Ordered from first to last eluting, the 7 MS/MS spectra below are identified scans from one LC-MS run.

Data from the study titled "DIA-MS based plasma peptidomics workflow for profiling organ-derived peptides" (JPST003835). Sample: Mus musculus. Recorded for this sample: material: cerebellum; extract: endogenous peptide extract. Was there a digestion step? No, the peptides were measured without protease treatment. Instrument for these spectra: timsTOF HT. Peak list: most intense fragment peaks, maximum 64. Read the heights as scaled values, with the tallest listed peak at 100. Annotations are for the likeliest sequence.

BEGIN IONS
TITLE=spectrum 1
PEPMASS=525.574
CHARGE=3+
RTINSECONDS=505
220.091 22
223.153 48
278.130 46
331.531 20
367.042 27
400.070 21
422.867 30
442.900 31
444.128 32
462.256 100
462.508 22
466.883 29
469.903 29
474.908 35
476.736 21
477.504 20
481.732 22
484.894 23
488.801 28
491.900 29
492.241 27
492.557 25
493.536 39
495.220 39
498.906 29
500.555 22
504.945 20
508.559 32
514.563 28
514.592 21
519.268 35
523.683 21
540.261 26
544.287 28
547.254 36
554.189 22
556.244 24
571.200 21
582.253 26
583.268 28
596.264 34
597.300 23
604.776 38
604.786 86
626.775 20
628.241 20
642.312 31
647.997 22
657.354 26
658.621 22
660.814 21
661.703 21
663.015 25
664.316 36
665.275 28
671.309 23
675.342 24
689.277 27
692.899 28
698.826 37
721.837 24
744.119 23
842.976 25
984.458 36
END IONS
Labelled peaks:
220.091	y(2)+ +SN
495.220	b(4)+
582.253	b(5)+ +S
604.776	b(11)++
721.837	b(13)++ +FS
596.264	b(11)-NH3++
223.153	a(2)+
Best candidate: HIEDSGEKPNTFSN (confidence 0.90)
Modified residues: none
Bonds covered: 5 of 13

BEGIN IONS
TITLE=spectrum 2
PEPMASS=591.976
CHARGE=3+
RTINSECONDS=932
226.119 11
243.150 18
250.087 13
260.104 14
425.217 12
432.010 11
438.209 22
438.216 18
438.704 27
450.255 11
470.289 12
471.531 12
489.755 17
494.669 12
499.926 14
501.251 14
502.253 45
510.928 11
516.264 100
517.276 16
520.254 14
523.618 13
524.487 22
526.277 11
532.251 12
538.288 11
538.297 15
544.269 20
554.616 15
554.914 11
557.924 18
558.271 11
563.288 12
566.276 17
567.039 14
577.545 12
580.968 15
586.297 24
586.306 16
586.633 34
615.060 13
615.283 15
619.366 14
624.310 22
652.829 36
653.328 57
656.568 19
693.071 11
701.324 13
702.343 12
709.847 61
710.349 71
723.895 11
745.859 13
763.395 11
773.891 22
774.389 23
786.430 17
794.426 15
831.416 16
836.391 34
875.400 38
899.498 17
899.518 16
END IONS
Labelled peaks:
501.251	y(3)+ +YRY
875.400	y(6)+ +PNY
438.209	y(6)++
502.253	y(7)++ +K
624.310	y(9)++ +PF
652.829	y(10)++ +G
709.847	y(11)++ +N
773.891	y(12)++ +K
516.264	y(12)+++
899.518	b(8)+
450.255	b(8)++
701.324	y(11)-NH3++
710.349	b(12)-NH3++
586.297	p-NH3+++
586.633	p-NH3+++ iso1
774.389	y(12)++ iso1
Best candidate: LNKNGPFKPNYYRY (confidence 0.99)
Modified residues: none
Bonds covered: 7 of 13

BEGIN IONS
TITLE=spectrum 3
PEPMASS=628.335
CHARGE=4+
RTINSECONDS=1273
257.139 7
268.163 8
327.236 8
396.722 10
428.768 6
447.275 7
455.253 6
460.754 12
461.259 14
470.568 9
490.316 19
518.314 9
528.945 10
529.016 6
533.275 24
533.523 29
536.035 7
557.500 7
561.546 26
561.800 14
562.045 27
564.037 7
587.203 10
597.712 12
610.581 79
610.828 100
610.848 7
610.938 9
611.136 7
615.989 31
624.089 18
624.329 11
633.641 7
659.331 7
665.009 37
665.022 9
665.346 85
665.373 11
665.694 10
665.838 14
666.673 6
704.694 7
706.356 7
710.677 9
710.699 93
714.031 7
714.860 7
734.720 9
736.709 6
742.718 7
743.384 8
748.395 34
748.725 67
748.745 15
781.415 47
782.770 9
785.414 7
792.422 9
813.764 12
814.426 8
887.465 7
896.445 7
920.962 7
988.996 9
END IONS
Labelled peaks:
396.722	y(7)++
460.754	y(9)++ +GA
665.838	y(13)++
792.422	y(15)++ +RP
615.989	y(17)+++ +YV
665.009	y(18)+++ +F
710.699	y(19)+++ +H
748.395	y(20)+++ +L
561.546	y(20)++++
781.415	y(21)+++ +V
813.764	y(22)+++ +P
268.163	b(3)+ +APV
518.314	b(5)+ +LH
665.373	b(6)+ +F
455.253	b(8)-H2O++
490.316	a(5)+
624.089	p-NH3++++
447.275	internal PVLH
461.259	y(9)++ iso1
561.800	y(20)++++ iso1
665.346	y(18)+++ iso1
748.725	y(20)+++ iso1
Best candidate: APVLHFYVRPSGHEGAASGRVFR (confidence 0.90)
Modified residues: none
Bonds covered: 10 of 22

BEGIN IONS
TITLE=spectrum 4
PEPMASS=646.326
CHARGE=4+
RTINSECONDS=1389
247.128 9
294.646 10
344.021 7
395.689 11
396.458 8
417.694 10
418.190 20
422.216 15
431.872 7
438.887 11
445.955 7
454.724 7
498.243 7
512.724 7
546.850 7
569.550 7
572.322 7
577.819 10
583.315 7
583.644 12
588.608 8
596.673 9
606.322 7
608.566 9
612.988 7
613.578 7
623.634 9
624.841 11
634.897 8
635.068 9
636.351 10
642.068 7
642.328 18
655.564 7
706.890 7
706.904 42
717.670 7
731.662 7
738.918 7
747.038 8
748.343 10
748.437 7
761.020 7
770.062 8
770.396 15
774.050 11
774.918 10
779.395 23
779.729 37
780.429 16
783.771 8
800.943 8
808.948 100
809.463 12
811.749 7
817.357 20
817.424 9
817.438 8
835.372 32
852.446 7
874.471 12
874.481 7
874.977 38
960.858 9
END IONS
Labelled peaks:
247.128	y(2)+ +ID
706.904	y(13)++
808.948	y(15)++ +GF
874.471	y(16)++ +M
583.315	y(16)+++
422.216	b(4)+
748.343	b(7)+ +PDN
835.372	b(8)+ +S
418.190	b(8)++
779.395	b(22)+++
817.357	b(8)-H2O+
642.068	p-NH3++++
583.644	y(16)+++ iso1
779.729	b(22)+++ iso1
Best candidate: (pyro)-QPRGPDNSMGFGAERKIRQAGVID (confidence 0.90)
Modified residues: cyclisation to pyroglutamate on the N-terminus
Bonds covered: 6 of 23

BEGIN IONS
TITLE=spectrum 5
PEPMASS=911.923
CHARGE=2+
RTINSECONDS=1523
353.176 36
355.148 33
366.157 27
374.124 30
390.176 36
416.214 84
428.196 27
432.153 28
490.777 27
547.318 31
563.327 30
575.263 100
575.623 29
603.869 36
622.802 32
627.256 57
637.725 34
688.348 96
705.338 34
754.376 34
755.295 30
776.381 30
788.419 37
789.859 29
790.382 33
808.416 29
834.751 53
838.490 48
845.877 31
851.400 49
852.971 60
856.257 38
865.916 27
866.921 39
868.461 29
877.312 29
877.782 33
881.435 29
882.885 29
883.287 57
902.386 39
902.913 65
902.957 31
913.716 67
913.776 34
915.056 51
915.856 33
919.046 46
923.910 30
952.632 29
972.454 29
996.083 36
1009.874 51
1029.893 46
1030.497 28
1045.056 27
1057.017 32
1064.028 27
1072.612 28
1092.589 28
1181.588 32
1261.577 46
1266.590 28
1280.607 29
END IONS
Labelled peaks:
390.176	y(3)+ +HAY
575.263	y(5)+ +AN
688.348	y(6)+ +I
851.400	y(7)+ +Y
374.124	b(5)+
972.454	b(12)+
755.295	b(10)-NH3+
902.913	p-H2O++
Best candidate: GSGDGGAAAQSLYIANHAY (confidence 0.90)
Modified residues: none
Bonds covered: 5 of 18

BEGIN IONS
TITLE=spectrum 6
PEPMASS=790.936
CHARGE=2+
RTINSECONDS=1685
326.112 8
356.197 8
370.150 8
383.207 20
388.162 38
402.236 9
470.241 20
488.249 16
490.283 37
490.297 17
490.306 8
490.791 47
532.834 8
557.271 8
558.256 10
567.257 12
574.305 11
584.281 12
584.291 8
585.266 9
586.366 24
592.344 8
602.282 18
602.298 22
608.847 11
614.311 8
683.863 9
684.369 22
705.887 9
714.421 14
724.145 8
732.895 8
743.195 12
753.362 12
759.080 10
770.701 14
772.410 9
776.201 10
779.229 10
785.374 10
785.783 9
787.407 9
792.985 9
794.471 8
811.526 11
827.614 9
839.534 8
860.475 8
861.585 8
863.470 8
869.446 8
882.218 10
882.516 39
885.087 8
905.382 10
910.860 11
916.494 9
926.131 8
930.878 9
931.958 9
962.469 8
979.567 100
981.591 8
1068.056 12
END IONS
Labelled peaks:
586.366	y(6)+
714.421	y(7)+ +Q
882.516	y(9)+ +PA
979.567	y(10)+ +P
490.283	y(10)++
683.863	y(13)++ +WSN
488.249	b(4)+
602.298	b(5)+ +N
383.207	b(3)-H2O+
470.241	b(4)-H2O+
584.281	b(5)-H2O+
585.266	b(5)-NH3+
370.150	internal WSN-H2O
388.162	internal WSN
Best candidate: ITWSNPPAQGARIVA (confidence 0.90)
Modified residues: none
Bonds covered: 6 of 14

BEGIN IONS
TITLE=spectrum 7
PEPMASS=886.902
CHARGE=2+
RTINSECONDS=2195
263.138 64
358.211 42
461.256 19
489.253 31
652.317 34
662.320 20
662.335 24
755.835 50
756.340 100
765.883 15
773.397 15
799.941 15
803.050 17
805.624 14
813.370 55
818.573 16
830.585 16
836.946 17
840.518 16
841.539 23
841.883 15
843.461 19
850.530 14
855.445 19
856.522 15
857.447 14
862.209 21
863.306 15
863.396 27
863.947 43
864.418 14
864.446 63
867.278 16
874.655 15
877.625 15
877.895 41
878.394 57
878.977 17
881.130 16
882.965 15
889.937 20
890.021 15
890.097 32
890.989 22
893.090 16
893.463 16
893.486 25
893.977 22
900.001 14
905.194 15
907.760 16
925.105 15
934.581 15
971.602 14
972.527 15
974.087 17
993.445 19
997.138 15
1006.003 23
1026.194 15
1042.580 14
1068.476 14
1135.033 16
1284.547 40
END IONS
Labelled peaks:
263.138	y(2)+ +PF
662.320	y(5)+ +REN
863.396	y(7)+ +NS
1284.547	y(10)+ +YEE
813.370	y(13)++ +PLM
358.211	b(3)+ +FPL
489.253	b(4)+ +M
652.317	b(5)+ +Y
755.835	b(12)++
756.340	y(12)-NH3++
461.256	a(4)+
877.895	p-H2O++
878.394	p-NH3++
Best candidate: FPLMYEENSRENPF (confidence 0.99)
Modified residues: none
Bonds covered: 7 of 13